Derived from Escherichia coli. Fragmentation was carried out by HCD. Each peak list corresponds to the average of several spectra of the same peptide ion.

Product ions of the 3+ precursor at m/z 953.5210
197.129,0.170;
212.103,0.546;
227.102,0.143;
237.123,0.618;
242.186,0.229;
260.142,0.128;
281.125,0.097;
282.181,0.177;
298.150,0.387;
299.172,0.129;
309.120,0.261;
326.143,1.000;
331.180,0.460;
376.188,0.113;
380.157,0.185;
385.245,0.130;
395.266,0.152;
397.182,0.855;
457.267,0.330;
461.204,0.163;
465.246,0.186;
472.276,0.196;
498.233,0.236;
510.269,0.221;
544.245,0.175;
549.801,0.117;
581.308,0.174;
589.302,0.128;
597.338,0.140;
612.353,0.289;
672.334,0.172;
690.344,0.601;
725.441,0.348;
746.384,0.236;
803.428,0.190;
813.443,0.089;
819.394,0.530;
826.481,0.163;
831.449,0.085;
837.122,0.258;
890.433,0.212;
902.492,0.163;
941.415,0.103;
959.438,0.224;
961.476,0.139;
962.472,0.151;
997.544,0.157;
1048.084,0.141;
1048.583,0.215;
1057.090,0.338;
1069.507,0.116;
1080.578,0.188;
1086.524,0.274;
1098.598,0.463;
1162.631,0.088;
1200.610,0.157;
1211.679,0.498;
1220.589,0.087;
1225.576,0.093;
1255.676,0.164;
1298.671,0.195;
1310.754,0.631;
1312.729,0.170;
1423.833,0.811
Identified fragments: 237.123 is y2 +AF | 746.384 is y7 | 260.142 is b2 +KM | 331.180 is b3 +A | 612.353 is b6 +PAL | 725.441 is b7 +L | 826.481 is b8 +T | 997.544 is b10 +GN | 1098.598 is b11 +T | 549.801 is b11^2 | 1211.679 is b12 +I | 1310.754 is b13 +V | 1423.833 is b14 +I | 1057.090 is b20^2 | 1162.631 is b22^2 +PN | 1255.676 is y24-H2O^2 | 1080.578 is b11-H2O | 597.338 is b12-H2O^2 | 1048.084 is b20-H2O^2 | 1048.583 is b20-NH3^2 | 282.181 is int. PAL | 299.172 is int. NAI | 326.143 is int. PNN | 385.245 is int. LLTG | 395.266 is int. PALL | 397.182 is int. PNNA | 461.204 is int. PSEF | 510.269 is int. PNNAI | 581.308 is int. PNNAIA
Rank 1: KMAPALLTGNTIVIKPSEFTPNNAIAF, 0.99
Chemical formula: C131H212N32O37S | Intensity explained: 55% | Order not shown by the fragments: K1-M2, P4-L6, G9-N10, K15-T20, P21-N22, N23-I25, A26-F27